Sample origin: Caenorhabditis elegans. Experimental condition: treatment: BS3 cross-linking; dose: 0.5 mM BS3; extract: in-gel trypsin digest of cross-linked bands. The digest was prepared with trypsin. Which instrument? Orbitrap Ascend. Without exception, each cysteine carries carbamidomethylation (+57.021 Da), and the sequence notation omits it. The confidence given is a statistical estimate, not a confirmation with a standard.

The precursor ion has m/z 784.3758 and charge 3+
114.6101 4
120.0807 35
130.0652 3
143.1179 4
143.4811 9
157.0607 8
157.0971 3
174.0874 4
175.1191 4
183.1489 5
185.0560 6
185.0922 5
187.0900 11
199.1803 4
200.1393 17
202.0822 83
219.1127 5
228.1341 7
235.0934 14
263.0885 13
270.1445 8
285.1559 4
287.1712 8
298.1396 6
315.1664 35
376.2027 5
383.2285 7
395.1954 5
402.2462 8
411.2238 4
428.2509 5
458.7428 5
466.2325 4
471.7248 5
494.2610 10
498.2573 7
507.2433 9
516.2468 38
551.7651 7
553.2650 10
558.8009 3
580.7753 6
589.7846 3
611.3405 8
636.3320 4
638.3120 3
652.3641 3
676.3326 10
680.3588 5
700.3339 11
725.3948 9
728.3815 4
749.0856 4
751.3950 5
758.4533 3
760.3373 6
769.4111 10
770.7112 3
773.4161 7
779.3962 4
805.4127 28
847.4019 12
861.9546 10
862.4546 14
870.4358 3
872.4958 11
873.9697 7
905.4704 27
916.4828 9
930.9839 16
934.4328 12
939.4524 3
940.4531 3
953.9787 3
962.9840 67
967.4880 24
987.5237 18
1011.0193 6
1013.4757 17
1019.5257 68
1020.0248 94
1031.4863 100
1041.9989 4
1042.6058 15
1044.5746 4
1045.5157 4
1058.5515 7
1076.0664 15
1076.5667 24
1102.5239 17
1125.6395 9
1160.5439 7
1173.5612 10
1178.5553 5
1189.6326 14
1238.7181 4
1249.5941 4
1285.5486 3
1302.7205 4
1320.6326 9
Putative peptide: MMPLSAEISAFAAPSFFSAM(ox)TK, probability 99%
Mods: oxidation on M20; Elemental formula: C106H163N23O31S3; Theoretical neutral mass: 2350.1047 Da; Intensity explained: 31%; Cleavages seen: 12 of 21; Species: Caenorhabditis elegans; Order not fixed by the main ion series: P3-E7, I8-A10, M20-K22
Marked peaks:
120.08	F immonium
235.09	a(2)
263.09	b(2)
395.20	y(3)
466.23	y(4)
498.26	int. PLSAE
507.24	y(9)-H2O^2
516.25	y(9)^2
551.77	y(10)^2
553.27	y(5)
611.34	int. PLSAEI
636.33	y(6)-CH4SO
700.33	y(6)
760.34	b(7)
847.40	y(7)
870.44	y(8)-CH4SO
934.43	y(8)
967.49	y(9)-CH4SO
1013.48	b(10)-H2O
1031.49	b(10)
1102.52	y(10)
1160.54	b(11)-H2O
1173.56	y(11)
1178.56	b(11)
1249.59	b(12)
1320.63	b(13)
Apparently also in the isolation window: SNILDSICFIM(ox)GINKLDNIR (3+), giving y(1) 175.12, b(2) 202.08, b(3) 315.17, y(3) 402.25, b(4) 428.25, y(6) 758.45, y(7) 872.50, y(9) 1042.61, y(10) 1189.63, y(11) 1302.72